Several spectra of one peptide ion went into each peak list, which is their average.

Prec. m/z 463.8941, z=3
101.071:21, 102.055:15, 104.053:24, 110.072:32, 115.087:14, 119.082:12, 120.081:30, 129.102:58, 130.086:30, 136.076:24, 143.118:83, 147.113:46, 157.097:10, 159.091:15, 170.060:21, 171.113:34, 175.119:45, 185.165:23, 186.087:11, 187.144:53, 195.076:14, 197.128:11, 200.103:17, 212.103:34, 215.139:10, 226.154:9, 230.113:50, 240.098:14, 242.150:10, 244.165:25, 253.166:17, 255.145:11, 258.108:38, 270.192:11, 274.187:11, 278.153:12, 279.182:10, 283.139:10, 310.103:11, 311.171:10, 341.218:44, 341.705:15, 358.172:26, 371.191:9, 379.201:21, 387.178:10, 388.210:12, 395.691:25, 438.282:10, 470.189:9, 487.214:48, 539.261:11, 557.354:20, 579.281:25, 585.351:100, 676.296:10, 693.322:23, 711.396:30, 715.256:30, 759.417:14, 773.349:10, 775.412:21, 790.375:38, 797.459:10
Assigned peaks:
147.113	y1+
278.153	y2+
379.201	y3+
579.281	y5+
693.322	y6+
790.375	y7+
395.691	y7++
230.113	b2+
358.172	b3+
487.214	b4+
129.102	y1-H2O+
130.086	y1-NH3+
676.296	y6-NH3+
773.349	y7-NH3+
387.178	y7-NH3++
212.103	b2-H2O+
470.189	b4-NH3+
283.139	internal-PNA
371.191	internal-QEI
101.071	immonium Q
102.055	immonium E
104.053	immonium M
Candidate: TQQEIPNAETMK, very high, 99%
Calculated monoisotopic mass: 1388.6606 Da
Matched intensity: 37%
Protein's organism: Escherichia coli

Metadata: Species of origin: Escherichia coli. The data were collected using HCD fragmentation.